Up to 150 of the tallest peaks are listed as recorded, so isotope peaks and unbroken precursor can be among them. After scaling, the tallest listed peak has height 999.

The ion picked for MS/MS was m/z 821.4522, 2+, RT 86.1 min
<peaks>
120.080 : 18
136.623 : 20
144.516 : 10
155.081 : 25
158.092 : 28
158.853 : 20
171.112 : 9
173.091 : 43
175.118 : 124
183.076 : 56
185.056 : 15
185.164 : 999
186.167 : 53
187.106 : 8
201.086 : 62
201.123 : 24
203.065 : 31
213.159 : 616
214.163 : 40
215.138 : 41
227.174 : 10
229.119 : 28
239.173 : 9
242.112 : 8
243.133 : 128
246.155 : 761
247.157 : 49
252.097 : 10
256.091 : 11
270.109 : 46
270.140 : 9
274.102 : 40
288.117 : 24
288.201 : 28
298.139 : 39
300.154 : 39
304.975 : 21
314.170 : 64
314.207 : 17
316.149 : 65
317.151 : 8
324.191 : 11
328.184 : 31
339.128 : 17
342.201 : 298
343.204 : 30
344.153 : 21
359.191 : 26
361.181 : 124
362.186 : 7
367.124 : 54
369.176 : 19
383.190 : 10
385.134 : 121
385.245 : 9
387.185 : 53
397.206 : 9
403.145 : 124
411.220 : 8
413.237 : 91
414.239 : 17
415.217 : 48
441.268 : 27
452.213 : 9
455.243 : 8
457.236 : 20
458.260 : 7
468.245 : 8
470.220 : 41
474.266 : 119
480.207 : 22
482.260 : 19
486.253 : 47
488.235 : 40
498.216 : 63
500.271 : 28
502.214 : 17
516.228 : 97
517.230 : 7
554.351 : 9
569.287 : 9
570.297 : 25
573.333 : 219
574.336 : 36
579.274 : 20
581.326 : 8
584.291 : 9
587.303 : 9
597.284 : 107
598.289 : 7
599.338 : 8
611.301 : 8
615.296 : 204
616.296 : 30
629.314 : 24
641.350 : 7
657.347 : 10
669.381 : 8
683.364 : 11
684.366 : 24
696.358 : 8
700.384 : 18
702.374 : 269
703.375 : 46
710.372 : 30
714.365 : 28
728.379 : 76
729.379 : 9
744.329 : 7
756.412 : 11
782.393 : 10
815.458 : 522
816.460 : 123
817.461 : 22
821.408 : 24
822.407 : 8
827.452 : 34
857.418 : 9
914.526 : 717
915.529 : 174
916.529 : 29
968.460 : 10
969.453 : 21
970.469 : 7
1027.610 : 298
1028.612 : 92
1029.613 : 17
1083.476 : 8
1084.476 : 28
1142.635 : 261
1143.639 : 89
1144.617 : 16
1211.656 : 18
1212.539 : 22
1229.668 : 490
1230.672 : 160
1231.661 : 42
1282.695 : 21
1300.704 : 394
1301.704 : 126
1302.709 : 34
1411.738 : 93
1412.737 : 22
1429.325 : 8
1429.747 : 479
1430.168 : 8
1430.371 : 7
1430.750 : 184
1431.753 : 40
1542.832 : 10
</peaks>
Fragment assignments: 175.118 y1, 246.155 y2, 361.181 y3, 474.266 y4, 573.333 y5, 702.374 y6, 815.458 y7, 914.526 y8, 1027.610 y9, 1142.635 y10, 1229.668 y11, 1300.704 y12, 1429.747 y13, 1542.832 y14, 213.159 b2, 342.201 b3, 413.237 b4, 500.271 b5, 615.296 b6, 728.379 b7, 827.452 b8, 158.092 y1-NH3, 344.153 y3-NH3, 457.236 y4-NH3, 684.366 y6-H2O, 1211.656 y11-H2O, 1282.695 y12-H2O, 1411.738 y13-H2O, 324.191 b3-H2O, 482.260 b5-H2O, 597.284 b6-H2O, 710.372 b7-H2O, 185.164 a2, 314.207 a3, 385.245 a4, 587.303 a6, 700.384 a7, 173.091 internal-EA-CO, 183.076 internal-EA-H2O, 185.056 internal-SD-H2O, 201.086 internal-EA, 201.123 internal-DI-CO, 203.065 internal-SD, 215.138 internal-IE-CO, 229.119 internal-DI, 243.133 internal-IE, 256.091 internal-ASD-H2O, 270.109 internal-EAS-H2O, 274.102 internal-ASD, 288.117 internal-EAS, 298.139 internal-SDI-H2O, 300.154 internal-LDA, 314.170 internal-IEA, 316.149 internal-SDI, 328.184 internal-DIV, 387.185 internal-ASDI, 403.145 internal-EASD, 415.217 internal-SDIV, 441.268 internal-DIVL, 186.167 a2 isotope, 214.163 b2 isotope, 247.157 y2 isotope, 317.151 internal-SDI isotope, 343.204 b3 isotope, 362.186 y3 isotope, 414.239 b4 isotope, 574.336 y5 isotope, 598.289 b6-H2O isotope, 616.296 b6 isotope, 703.375 y6 isotope, 729.379 b7 isotope, 816.460 y7 isotope, 817.461 y7 2nd isotope, 915.529 y8 isotope, 916.529 y8 2nd isotope, 1028.612 y9 isotope, 1029.613 y9 2nd isotope, 1143.639 y10 isotope, 1230.672 y11 isotope, 1301.704 y12 isotope, 1302.709 y12 2nd isotope, 1412.737 y13-H2O isotope, 1430.750 y13 isotope, 1431.753 y13 2nd isotope
Best candidate: VIEASDIVLEVLDAR 99%
Mass error: -5.3 ppm
Share of listed intensity explained: 89%
Organism: Mus musculus
Precursor neutral mass: 1640.890 Da

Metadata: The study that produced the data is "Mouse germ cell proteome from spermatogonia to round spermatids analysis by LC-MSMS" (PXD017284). Species sampled: Mus musculus. The sample: material: male germ cells; fraction: fraction 1. enzyme=trypsin. Peptides were fragmented with HCD and the spectra were recorded on Q Exactive HF.